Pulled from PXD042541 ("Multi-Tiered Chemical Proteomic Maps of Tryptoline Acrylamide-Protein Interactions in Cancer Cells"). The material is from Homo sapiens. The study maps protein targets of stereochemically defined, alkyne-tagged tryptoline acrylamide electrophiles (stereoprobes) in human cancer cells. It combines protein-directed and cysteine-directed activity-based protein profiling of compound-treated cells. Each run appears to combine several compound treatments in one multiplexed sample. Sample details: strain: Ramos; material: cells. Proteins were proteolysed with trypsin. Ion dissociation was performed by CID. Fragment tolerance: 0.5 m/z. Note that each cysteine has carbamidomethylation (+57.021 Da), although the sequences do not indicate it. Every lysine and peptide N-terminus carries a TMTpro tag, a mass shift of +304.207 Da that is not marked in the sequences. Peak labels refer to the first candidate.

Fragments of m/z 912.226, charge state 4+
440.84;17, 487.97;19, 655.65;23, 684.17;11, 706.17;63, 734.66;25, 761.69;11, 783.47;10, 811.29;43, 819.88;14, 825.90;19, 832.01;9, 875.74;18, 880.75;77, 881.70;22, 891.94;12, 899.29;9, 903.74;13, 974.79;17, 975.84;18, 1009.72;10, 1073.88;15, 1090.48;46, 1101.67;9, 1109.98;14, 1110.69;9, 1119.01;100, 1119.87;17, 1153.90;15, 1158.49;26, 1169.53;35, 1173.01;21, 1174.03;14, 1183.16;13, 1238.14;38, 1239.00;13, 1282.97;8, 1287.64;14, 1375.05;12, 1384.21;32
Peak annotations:
487.97 b7 2+
655.65 b10 2+
706.17 b11 2+ or y13 2+
734.66 y14 2+
761.69 b4
811.29 b13 2+
875.74 b6
880.75 y8
881.70 y8 isotope
974.79 b7
975.84 b16 2+
1009.72 y9
1073.88 b8
1090.48 b19 2+
1109.98 b20-H2O 2+ or y22-H2O 2+
1119.01 b20 2+ or y22 2+
1153.90 y11
1169.53 y23 2+
1173.01 b9
1174.03 b9 isotope
1282.97 y12
1375.05 b25-H2O 2+
Hits:
#1 TEIIGGVVVHTPISQNGGDGQEGSEPGSHTILR - 99%
Modifications: only the fixed ones
Calculated monoisotopic mass: 3644.8719 Da
Intensity explained: 69%
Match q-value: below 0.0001
From protein: Pleckstrin homology domain-containing family A member 2 (PLEKHA2, Q9HB19)
Neutral mass: 3644.875 Da
Order not fixed by the main ion series: T1-I4, T11-I13, S14-N16, G17-D19, G20-Q21, G23-S24, P26-R33